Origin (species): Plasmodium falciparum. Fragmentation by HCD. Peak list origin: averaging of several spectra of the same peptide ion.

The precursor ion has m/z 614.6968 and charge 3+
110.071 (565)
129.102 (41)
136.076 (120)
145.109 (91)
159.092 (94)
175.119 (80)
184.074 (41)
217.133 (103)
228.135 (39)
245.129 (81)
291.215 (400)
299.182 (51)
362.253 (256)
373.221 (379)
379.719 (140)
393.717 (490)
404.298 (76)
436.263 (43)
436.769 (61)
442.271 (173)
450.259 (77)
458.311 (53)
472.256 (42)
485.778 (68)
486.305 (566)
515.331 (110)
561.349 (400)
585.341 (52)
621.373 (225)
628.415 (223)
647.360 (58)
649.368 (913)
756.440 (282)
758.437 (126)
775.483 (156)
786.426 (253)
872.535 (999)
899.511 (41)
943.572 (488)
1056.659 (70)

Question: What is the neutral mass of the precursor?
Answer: 1841.069 Da [(m/z − 1.00728) × 3].

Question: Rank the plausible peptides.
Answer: (+144.10)-LDIYHIAPFLNIIR, very high, 99%

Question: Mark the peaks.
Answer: 175.12 [y1 +R] | 515.33 [y4 +NII] | 628.42 [y5 +L] | 775.48 [y6 +F] | 872.54 [y7 +P] | 436.77 [y7++] | 943.57 [y8 +A] | 1056.66 [y9 +I] | 373.22 [b2 +(+144.10)-LD] | 486.31 [b3 +I] | 649.37 [b4 +Y] | 786.43 [b5 +H] | 393.72 [b5++] | 899.51 [b6 +I] | 450.26 [b6++] | 485.78 [b7++ +A] | 458.31 [a3] | 621.37 [a4] | 758.44 [a5] | 217.13 [internal PF-CO] | 228.14 [internal LN] | 245.13 [internal PF] | 472.26 [internal PFLN] | 585.34 [internal PFLNI] | 110.07 [immonium H] | 136.08 [immonium Y] | 145.11 [whole tag]

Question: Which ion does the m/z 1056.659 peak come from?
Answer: m/z 1056.659 corresponds to y9, i.e. the last 9 residues (IAPFLNIIR), charge 1+.

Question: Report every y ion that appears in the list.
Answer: y1, y4, y5, y6, y7, y8 and y9.

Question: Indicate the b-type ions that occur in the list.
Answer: b2, b3, b4, b5, b6 and b7.